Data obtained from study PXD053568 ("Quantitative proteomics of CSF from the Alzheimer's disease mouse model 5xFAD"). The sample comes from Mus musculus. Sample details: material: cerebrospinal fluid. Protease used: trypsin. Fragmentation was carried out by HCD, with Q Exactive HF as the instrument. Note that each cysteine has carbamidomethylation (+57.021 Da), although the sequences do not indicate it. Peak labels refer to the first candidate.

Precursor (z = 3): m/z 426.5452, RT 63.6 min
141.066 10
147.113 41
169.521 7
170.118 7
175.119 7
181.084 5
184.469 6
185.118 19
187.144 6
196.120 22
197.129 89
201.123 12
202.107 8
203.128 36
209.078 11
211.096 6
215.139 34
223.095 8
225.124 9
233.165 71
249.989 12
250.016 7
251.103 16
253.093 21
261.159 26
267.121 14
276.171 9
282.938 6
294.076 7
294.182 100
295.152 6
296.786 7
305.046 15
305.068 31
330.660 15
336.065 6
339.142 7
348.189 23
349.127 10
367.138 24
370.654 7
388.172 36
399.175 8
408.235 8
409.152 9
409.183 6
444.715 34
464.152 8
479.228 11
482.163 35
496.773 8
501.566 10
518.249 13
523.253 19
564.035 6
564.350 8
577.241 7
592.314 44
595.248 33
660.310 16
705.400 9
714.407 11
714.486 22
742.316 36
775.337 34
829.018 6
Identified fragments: 147.113 (y1), 215.139 (a2), 225.124 (b2-H2O), 276.171 (y2-H2O), 294.182 (y2), 330.660 (y5 2+), 367.138 (DHN internal), 388.172 (y6 2+), 444.715 (y7 2+), 482.163 (DHND internal), 518.249 (y8 2+), 523.253 (y4), 660.310 (y5), 775.337 (y6)
Rank 1: ELFLDHNDFK - 0.99
Elemental formula: C59H84N14O18 | Mass error: +3.9 ppm | Bond coverage: 7 of 9 | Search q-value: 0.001 | Source protein: Extracellular matrix protein 2 (Ecm2, Q5FW85) | Location: 583-592 | Neutral mass: 1276.614 Da | Order not shown by the fragments: E1-L2, N7-D8